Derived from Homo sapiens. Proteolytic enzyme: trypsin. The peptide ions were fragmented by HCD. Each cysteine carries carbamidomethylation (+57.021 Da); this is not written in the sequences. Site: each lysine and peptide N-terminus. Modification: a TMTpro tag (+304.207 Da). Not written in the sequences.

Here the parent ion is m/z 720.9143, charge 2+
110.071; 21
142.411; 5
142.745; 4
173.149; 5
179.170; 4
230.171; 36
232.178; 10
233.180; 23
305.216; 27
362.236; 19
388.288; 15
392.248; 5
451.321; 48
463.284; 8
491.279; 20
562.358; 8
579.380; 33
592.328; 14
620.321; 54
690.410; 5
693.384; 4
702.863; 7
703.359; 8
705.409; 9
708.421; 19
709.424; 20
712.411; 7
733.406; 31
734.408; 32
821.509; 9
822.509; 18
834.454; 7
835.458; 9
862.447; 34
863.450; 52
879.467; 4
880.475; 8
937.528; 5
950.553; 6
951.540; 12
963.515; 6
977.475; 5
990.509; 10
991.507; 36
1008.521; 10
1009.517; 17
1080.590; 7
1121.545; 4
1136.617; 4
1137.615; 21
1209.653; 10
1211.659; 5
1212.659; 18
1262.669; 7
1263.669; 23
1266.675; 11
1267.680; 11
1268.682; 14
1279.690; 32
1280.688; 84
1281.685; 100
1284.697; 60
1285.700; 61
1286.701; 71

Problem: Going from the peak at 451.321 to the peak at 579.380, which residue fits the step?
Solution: For a gap of 128.059, the match is glutamine (Q), with residue mass 128.059.

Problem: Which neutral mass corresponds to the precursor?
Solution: Result 1439.814 Da; calc: (m/z − 1.00728) × 2.

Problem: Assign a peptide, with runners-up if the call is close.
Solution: GEELEQK
Est. probability: 99%
Next best: none in contention

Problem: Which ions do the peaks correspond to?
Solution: 305.22 is cleaved tag, 362.24 is b1, 451.32 is y1, 463.28 is a2, 491.28 is b2, 562.36 is y2-NH3, 579.38 is y2, 592.33 is a3, 620.32 is b3, 690.41 is y3-H2O, 705.41 is a4, 708.42 is y3, 733.41 is b4, 821.51 is y4, 834.45 is a5, 862.45 is b5, 950.55 is y5, 990.51 is b6

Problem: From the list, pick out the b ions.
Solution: b1, b2, b3, b4, b5 and b6.

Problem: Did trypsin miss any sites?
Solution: No.

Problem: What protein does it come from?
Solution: TP53-binding protein 1 (TP53BP1, Q12888), residues 136 to 142.